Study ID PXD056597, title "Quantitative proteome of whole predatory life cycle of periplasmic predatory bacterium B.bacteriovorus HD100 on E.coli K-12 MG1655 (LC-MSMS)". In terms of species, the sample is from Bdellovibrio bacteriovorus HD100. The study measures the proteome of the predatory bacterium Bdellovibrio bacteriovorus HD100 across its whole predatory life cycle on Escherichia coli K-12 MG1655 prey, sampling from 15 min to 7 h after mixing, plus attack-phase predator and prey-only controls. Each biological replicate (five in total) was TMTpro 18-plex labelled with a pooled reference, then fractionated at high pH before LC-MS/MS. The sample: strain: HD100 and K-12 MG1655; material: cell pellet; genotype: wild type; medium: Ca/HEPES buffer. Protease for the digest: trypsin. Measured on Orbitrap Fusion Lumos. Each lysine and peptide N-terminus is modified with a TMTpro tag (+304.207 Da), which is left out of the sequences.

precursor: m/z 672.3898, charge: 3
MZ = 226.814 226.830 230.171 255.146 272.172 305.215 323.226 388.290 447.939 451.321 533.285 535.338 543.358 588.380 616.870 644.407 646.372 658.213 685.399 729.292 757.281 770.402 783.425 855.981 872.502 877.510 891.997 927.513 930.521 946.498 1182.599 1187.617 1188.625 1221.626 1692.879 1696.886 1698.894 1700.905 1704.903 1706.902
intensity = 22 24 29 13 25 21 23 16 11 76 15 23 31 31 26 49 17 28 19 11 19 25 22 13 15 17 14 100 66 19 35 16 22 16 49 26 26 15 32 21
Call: GKFQYHLFNPR (confidence 99%)
PTMs: only the fixed ones
Chemical formula: C83[13C]14H145N21[15N]4O21
Theoretical neutral mass: 2014.1398 Da
Share of listed intensity explained: 21%
Bonds covered: 6 of 10
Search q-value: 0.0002
Protein: N-acetyltransferase domain-containing protein (Bd2465, Q6MKD4)
Protein positions: 2-12
Organism: Bdellovibrio bacteriovorus
Precursor neutral mass: 2014.148 Da
Marked peaks: 255.146 is y2-NH3, 272.172 is y2, 305.215 is intact tag, 533.285 is y4, 535.338 is b4^2, 616.870 is b5^2, 646.372 is y5, 685.399 is b6^2, 783.425 is y6, 872.502 is b9^2, 946.498 is y7, 1221.626 is y9